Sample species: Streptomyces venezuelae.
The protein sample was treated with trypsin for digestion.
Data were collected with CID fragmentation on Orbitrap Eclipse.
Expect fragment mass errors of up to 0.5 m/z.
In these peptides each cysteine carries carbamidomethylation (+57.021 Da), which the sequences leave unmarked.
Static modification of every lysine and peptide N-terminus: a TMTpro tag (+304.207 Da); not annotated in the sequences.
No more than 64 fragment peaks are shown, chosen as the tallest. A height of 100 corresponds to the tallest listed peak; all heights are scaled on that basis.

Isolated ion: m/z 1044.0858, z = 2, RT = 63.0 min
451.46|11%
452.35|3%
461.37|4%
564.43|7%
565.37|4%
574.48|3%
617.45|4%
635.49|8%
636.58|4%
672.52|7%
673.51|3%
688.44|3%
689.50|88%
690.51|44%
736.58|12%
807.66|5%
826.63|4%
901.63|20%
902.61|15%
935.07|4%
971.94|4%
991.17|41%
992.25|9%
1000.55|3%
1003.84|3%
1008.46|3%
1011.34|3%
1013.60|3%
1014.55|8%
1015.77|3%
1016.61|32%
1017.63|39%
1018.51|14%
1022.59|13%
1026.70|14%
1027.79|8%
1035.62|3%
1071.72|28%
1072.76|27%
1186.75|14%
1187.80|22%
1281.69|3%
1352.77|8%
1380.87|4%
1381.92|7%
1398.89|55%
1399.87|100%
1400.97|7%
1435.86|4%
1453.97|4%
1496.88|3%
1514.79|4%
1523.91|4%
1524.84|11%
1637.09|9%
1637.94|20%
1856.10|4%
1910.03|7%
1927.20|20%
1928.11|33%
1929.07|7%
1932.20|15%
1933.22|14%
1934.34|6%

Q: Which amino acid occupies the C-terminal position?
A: Lysine [K].

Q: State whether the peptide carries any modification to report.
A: Modifications to report: none.

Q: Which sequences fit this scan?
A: RLDPDDTYATALK
Estimated confidence: very high, 99%

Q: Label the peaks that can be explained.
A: y1 (451.46); y1+i (452.35); b1 (461.37); y2 (564.43); b2 (574.48); y3-H2O (617.45); y3 (635.49); y3+i (636.58); b3-NH3 (672.52); b3-NH3+i (673.51); b3 (689.50); b3+i (690.51); y4 (736.58); y5 (807.66); b5 (901.63); b6 (1016.61); y7 (1071.72); y8 (1186.75); y10-H2O (1380.87); y10-NH3 (1381.92); y10 (1398.89); b10-NH3 (1435.86); y11-NH3 (1496.88); b11 (1523.91); b12 (1637.09)

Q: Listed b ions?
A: b1, b2, b3, b5, b6, b11 and b12.

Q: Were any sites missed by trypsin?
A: No cut occurred after R1, so the count is 1.

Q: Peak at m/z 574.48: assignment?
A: The peak at m/z 574.48 is the ion b2, which here means the first 2 residues (RL), charge 1+.

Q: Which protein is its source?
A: Glucose-6-phosphate dehydrogenase assembly protein OpcA (opcA, A0A5P2AX50), residues 288 to 300.